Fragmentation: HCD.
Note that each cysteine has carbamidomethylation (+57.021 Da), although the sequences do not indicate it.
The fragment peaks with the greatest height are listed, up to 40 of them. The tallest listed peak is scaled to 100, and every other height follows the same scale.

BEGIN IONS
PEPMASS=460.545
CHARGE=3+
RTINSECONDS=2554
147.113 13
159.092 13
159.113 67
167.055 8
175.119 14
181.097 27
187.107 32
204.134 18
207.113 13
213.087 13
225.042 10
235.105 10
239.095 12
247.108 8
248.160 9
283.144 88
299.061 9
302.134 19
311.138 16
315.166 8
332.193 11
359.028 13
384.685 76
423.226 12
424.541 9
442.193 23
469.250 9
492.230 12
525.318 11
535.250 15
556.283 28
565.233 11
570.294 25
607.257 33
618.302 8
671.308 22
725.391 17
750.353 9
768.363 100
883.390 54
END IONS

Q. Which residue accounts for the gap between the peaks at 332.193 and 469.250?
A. The spacing of 137.057 matches histidine (H), whose residue mass is 137.059.

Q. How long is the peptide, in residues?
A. Residue count: 12.

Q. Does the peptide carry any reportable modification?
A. No modifications to list.

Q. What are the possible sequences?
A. YFSVDPDSHQGK
Certainty: 0.99

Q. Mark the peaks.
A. 147.11 (y1); 187.11 (y2-NH3); 204.13 (y2); 207.11 (int FS-CO); 213.09 (int DP); 235.11 (int FS); 283.14 (a2); 302.13 (int SVD); 311.14 (b2); 315.17 (y3-NH3); 332.19 (y3); 384.69 (y7(2+)); 442.19 (y8(2+)); 469.25 (y4); 535.25 (y10(2+)); 556.28 (y5); 565.23 (int PDSHQ); 671.31 (y6); 750.35 (y7-H2O); 768.36 (y7); 883.39 (y8)

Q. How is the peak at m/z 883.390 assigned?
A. The peak at m/z 883.390 belongs to y8, i.e. the last 8 residues (DPDSHQGK), charge 1+.

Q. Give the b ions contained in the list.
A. b2.